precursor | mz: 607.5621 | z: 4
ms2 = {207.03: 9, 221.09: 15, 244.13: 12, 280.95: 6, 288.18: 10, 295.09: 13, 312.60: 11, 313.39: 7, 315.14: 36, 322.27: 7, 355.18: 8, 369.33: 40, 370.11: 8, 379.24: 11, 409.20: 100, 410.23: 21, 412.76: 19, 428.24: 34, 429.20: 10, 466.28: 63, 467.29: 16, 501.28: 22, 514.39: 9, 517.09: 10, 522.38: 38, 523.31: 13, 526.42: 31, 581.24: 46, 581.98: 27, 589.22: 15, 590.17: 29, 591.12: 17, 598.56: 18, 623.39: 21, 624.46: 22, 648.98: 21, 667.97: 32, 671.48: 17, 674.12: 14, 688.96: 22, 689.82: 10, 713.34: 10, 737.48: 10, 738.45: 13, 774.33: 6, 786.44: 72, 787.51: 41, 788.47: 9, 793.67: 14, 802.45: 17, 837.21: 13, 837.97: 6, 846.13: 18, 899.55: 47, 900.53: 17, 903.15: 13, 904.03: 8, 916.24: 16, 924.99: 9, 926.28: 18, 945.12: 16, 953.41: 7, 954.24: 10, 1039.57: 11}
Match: LRPEQLSNIIH(cam)DESDTISFR
Certainty: 20%
Lower-ranked matches: LRPEQLSNIIHDESD(cam)TISFR, probability 20%; LRPEQLSNIIHD(cam)ESDTISFR, probability 20%; LRPEQLSNIIHDE(cam)SDTISFR, probability 15%
Observed mass: 2426.219 Da
Assignments for the first candidate:
322.27 y2
369.33 b6²⁺
409.20 y3
410.23 y3 iso1
412.76 b7²⁺
522.38 y4
523.31 y4 iso1
526.42 b9²⁺
623.39 y5
624.46 b5
688.96 y11²⁺
737.48 b6 or b12²⁺
738.45 y6
903.15 b15²⁺
953.41 b16²⁺

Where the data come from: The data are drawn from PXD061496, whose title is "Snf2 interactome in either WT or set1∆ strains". Sample: Saccharomyces cerevisiae. Recorded for this sample: material: Snf2-GFP affinity purification; extract: GFP nanobody pull-down, in-gel trypsin digest. The protease used was trypsin. Source instrument: Orbitrap Fusion. Fragment tolerance: 0.5 m/z.